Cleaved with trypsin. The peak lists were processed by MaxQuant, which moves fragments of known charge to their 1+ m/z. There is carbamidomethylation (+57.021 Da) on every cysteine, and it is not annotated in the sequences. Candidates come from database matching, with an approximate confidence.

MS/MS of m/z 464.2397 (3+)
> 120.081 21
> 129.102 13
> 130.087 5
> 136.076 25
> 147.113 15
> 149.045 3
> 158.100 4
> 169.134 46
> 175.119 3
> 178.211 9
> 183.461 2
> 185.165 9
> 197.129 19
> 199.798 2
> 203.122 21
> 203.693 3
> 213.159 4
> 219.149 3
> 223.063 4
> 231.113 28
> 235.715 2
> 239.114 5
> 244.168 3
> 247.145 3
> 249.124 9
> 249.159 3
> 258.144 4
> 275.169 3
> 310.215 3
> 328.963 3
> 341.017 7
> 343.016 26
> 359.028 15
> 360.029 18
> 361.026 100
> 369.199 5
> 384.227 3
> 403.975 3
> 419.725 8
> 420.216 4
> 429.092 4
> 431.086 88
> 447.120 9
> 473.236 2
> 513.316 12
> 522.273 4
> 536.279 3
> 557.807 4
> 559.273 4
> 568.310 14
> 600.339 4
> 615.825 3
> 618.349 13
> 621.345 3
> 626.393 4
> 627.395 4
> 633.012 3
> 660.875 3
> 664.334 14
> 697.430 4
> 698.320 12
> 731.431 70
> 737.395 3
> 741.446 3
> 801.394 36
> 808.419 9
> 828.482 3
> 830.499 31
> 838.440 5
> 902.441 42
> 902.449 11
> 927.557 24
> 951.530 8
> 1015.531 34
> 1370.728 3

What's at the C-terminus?
Lysine [K].

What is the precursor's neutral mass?
Result 1389.697 Da; calc: (m/z − 1.00728) × 3.

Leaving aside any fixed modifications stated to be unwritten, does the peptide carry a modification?
Yes, list oxidation on M9.

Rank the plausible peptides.
EFVITHQEM(+15.99)IK - 99%

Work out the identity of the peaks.
imm. F 120.081 | y1-H2O 129.102 | y1-NH3 130.087 | y1 147.113 | a2 249.124 | y4 536.279 | y9 2+ 557.807 | y5-CH4SO 600.339 | y5 664.334 | y6-CH4SO 737.395 | y6 801.394 | y7-CH4SO 838.440 | y7 902.441 | y8-CH4SO 951.530 | y8 1015.531

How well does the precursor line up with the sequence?
m/z calculated: 464.2394. Resulting error: +0.7 ppm.

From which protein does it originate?
Probable methylthioribulose-1-phosphate dehydratase (LOC118276195, A0A9R0DEM3, Spodoptera frugiperda), residues 116 to 126 (shared; other genes: 2).